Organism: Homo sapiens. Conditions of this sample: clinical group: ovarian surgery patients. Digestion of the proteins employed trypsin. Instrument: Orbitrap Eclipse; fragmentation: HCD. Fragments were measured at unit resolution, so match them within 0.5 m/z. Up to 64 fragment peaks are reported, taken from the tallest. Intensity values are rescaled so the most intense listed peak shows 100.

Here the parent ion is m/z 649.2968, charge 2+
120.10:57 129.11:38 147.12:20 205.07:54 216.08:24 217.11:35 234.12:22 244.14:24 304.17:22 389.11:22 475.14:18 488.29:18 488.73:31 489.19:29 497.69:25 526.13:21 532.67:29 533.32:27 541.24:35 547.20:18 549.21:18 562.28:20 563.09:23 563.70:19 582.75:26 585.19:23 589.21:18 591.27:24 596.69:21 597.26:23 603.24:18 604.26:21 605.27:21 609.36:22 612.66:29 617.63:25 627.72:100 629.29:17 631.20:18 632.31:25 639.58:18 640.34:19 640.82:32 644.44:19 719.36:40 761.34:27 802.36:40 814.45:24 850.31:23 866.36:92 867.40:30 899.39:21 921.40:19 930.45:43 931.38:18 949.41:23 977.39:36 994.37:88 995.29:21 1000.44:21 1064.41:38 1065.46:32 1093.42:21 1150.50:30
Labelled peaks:
205.07 b2
216.08 y2-H2O
217.11 y2-NH3
234.12 y2
304.17 b3
497.69 y8++
547.20 y9++
562.28 b5-NH3
604.26 y5
640.34 prec-H2O++
719.36 y6
850.31 b7
866.36 y7
867.40 y7 iso1
921.40 a8
949.41 b8
977.39 y8-NH3
994.37 y8
995.29 y8 iso1
1064.41 b9
1065.46 b9 iso1
1093.42 y9
1150.50 y10
Putative IDs:
1. FGVQM(+15.99)DRVDQS (99%)
Monoisotopic mass: 1296.5769 Da
Precursor error: +1.7 ppm
Intensity explained: 41%
Protein: Src substrate cortactin (CTTN, Q14247)
Residues: 125-135
Species: Homo sapiens
Precursor neutral mass: 1296.579 Da
Peptide ends: one end was not made by the enzyme
Order not fixed by the main ion series: Q10-S11